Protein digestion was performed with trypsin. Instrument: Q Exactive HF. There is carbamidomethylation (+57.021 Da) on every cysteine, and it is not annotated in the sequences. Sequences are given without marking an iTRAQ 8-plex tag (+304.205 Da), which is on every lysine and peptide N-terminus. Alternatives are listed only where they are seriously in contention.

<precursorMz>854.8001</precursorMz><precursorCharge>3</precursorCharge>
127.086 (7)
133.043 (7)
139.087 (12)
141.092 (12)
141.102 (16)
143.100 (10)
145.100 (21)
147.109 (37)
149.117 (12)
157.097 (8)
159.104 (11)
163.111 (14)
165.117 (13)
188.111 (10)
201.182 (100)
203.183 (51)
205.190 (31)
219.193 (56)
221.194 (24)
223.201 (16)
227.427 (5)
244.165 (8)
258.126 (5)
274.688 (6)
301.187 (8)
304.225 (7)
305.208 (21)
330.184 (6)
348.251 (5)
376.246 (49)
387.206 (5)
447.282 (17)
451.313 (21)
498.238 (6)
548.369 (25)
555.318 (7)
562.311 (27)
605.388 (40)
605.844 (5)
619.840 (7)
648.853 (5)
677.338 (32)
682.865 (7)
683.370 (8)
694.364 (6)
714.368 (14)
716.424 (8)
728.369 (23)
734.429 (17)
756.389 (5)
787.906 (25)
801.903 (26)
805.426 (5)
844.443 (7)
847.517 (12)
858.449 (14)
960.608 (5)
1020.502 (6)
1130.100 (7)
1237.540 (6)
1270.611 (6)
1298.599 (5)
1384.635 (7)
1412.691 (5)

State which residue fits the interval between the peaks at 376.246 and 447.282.
The separation is 71.036, consistent with alanine (A) at residue mass 71.037.

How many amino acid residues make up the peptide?
Peptide length = 15 residues.

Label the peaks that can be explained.
451.31 [y1+ +K], 548.37 [y2+ +P], 274.69 [y2++], 605.39 [y3+ +G], 734.43 [y4+ +E], 847.52 [y5+ +L], 960.61 [y6+ +L], 376.25 [b1+ +A], 447.28 [b2+ +A], 562.31 [b3+ +D], 677.34 [b4+ +D], 555.32 [b5++ +K], 619.84 [b6++ +E], 728.37 [b8++ +GC], 801.90 [b9++ +F], 858.45 [b10++ +L], 716.42 [y4-H2O+], 348.25 [a1+], 133.04 [immonium C(cam)], 305.21 [cleaved tag]

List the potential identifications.
AADDKEGCFLLEGPK
ID confidence: almost certain, 99%

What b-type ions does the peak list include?
b1, b2, b3, b4, b5, b6, b8, b9 and b10.

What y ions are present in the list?
y1, y2, y3, y4, y5 and y6.

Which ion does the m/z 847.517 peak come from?
m/z 847.517 = y5+; the last 5 residues (LEGPK), charge 1+.